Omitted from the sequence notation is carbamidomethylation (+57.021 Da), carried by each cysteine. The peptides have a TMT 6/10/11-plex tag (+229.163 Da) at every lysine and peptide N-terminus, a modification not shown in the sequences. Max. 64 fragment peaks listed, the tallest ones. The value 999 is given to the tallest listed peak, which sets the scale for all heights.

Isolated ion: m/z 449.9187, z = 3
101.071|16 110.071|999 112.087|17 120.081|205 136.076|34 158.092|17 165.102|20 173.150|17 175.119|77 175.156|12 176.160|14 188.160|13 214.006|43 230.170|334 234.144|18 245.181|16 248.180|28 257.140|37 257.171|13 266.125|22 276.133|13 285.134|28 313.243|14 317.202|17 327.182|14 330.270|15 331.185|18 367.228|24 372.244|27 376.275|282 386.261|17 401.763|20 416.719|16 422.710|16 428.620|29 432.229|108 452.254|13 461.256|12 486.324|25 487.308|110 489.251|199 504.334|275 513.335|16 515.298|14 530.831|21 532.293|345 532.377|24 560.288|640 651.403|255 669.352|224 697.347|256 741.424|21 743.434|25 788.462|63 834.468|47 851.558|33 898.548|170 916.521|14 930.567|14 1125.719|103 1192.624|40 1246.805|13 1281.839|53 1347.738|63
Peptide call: SDGAHFQK
Conf.: confident
Molecular formula: C54[13C]8H96N14[15N]2O17
Calculated monoisotopic mass: 1346.7348 Da
Intensity explained: 80%
Cleavages seen: 7 of 7
Measured neutral mass: 1346.734 Da
Order not shown by the fragments: none
Peak assignments:
- y1, 376.275
- y2, 504.334
- y3, 651.403
- y4, 788.462
- y6, 916.521
- b1, 317.202
- b2, 432.229
- b3, 489.251
- b4, 560.288
- b5, 697.347
- b6^2+, 422.710
- y2-18, 486.324
- y2-17, 487.308
- a3, 461.256
- a4, 532.293
- a5, 669.352
- precursor, 1347.738
- internal-HF-28, 257.140
- internal-GAH, 266.125
- internal-FQ, 276.133
- internal-HF, 285.134
- imm Q, 101.071
- imm H, 110.071
- imm F, 120.081
- cleaved tag, 230.170

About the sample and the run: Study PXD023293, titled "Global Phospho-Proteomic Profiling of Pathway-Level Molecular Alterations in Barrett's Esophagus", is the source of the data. Sample origin: Homo sapiens. Sample conditions: material: esophageal biopsy; multiplexed: Barrett's esophagus, paired adjacent normal and non-Barrett's control biopsies. Peptides were produced with trypsin as the protease. These spectra were measured on Q Exactive HF-X. Where isotope peaks gave a fragment's charge, it was converted to its singly charged m/z.